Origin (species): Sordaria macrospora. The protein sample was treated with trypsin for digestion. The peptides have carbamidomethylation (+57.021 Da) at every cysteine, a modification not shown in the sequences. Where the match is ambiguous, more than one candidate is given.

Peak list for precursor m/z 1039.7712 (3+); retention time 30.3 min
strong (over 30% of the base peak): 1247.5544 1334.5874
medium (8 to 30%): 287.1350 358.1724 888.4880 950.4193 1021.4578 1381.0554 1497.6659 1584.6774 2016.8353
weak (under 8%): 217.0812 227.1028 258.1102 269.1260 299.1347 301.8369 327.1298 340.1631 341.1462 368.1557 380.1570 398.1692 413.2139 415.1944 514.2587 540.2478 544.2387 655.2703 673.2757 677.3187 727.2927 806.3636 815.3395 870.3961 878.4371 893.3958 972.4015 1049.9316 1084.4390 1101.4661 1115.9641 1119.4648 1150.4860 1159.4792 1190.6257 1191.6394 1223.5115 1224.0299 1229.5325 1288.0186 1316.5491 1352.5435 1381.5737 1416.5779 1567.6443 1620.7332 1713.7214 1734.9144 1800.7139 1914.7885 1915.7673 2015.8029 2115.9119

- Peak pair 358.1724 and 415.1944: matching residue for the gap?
  A gap of 57.0220 fits glycine (G), residue mass 57.0215.

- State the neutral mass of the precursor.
  Computed: 3116.292 Da. Method: (m/z − 1.00728) × 3.

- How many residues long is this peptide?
  The peptide is 30 residues long.

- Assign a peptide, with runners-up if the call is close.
  SAQAGEEGASNVTDSESYSPEAGSEYTHEK
Confidence in the match: almost certain, 99%
Also possible: none

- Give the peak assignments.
  413.21 y3 +HEK | 514.26 y4 +T | 677.32 y5 +Y | 806.36 y6 +E | 893.40 y7 +S | 950.42 y8 +G | 1021.46 y9 +A | 1150.49 y10 +E | 1247.55 y11 +P | 1334.59 y12 +S | 1497.67 y13 +Y | 1584.68 y14 +S | 1713.72 y15 +E | 1915.77 y17 +DS | 2016.84 y18 +T | 2115.91 y19 +V | 287.14 b3 +SAQ | 358.17 b4 +A | 415.19 b5 +G | 544.24 b6 +E | 673.28 b7 +E | 1101.47 b12 | 1229.53 y11-H2O | 1316.55 y12-H2O | 1567.64 y14-NH3 | 1049.93 y19-NH3^2+ | 269.13 b3-H2O | 340.16 b4-H2O | 341.15 b4-NH3 | 398.17 b5-NH3 | 655.27 b7-H2O | 1084.44 b12-NH3 | 217.08 internal-TD | 227.10 internal-PE | 258.11 internal-AGE | 368.16 internal-THE

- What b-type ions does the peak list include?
  b3, b4, b5, b6, b7 and b12.

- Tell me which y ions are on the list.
  y3, y4, y5, y6, y7, y8, y9, y10, y11, y12, y13, y14, y15, y17, y18 and y19.